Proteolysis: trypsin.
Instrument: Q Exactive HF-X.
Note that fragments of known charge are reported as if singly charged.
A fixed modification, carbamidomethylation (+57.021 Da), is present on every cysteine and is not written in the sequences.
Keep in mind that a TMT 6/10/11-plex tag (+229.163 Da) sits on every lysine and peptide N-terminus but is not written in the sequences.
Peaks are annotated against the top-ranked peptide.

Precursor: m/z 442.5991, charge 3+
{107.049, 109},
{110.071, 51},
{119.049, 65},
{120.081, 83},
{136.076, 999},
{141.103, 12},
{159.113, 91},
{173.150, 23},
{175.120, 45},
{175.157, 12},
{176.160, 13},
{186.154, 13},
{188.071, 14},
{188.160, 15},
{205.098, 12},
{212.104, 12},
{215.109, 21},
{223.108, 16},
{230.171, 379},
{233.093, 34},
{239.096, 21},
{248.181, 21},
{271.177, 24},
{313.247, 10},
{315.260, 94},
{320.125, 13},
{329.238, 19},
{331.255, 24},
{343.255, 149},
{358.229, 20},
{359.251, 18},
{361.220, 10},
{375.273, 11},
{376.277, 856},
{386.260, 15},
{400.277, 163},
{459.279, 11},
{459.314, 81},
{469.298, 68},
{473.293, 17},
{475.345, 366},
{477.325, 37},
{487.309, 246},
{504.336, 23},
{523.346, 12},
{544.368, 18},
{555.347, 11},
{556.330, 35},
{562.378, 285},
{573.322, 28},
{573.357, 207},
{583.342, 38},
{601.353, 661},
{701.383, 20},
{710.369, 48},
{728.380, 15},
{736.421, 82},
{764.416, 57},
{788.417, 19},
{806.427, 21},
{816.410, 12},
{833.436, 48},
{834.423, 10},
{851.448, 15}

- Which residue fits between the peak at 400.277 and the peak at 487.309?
  The difference is 87.032, which corresponds to serine (S), residue mass 87.032.

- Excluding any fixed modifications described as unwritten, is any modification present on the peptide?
  No.

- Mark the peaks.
  Imm-Y: 136.076
tag ion: 230.171
a1: 315.260
b1: 343.255
y1-NH3: 359.251
y1: 376.277
b2: 400.277
a3: 459.314
b3-H2O: 469.298
y2: 475.345
b3: 487.309
y3-H2O: 544.368
y3: 562.378
a4: 573.357
b4-H2O: 583.342
b4: 601.353
a5: 736.421
b5: 764.416
b6-H2O: 833.436
b6-NH3: 834.423
b6: 851.448

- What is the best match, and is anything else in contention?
  IGSNYSVK, 99%